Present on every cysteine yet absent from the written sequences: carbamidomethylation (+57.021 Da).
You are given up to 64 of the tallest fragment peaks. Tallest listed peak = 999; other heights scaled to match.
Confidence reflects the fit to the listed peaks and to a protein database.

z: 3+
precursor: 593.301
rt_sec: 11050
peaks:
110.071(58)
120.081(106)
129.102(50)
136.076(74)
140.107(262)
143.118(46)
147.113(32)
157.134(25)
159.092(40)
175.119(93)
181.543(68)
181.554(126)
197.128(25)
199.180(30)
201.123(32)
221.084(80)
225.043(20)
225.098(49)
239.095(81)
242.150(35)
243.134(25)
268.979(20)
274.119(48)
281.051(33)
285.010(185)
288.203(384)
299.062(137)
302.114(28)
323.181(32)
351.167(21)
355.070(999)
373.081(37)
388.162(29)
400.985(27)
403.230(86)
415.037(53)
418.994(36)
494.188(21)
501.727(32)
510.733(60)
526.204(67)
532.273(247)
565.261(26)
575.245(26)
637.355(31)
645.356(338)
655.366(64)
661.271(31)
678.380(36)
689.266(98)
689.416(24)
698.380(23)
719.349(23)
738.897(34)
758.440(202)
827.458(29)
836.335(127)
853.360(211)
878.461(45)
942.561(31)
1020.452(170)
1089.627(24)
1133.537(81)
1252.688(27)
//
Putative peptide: DWSHYFK(prop)IIEDLR (0.90)
Formula: C84H120N20O23 | Monoisotopic mass: 1776.8835 Da | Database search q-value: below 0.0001 | Protein match: Keratin, type I cytoskeletal 18 (KRT18, P05783) | Observed mass: 1776.881 Da | Stretches of unproven order: D1-W2, S3-H4
Interpreted peaks: 175.119 = y1; 288.203 = y2; 403.230 = y3; 532.273 = y4; 645.356 = y5; 323.181 = y5(2+); 758.440 = y6; 942.561 = y7; 1089.627 = y8; 1252.688 = y9; 738.897 = y11(2+); 302.114 = b2; 526.204 = b4; 689.266 = b5; 836.335 = b6; 1020.452 = b7; 510.733 = b7(2+); 1133.537 = b8; 501.727 = b7-18(2+); 274.119 = a2; 661.271 = a5; 225.098 = SH internal; 243.134 = IE internal; 388.162 = SHY internal; 110.071 = imm. H; 120.081 = imm. F; 136.076 = imm. Y; 159.092 = imm. W

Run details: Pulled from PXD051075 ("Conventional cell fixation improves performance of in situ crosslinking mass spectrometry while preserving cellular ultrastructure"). Species listed for the study: Escherichia coli and Homo sapiens. Sample details: strain: A549; material: cells; treatment: no fixation; dose: 1 mM labeling reagent; time: 30 min labeling; medium: Ham's F-12K with 10% FBS. Proteins were digested with trypsin. Instrument and fragmentation method: Orbitrap Eclipse, HCD.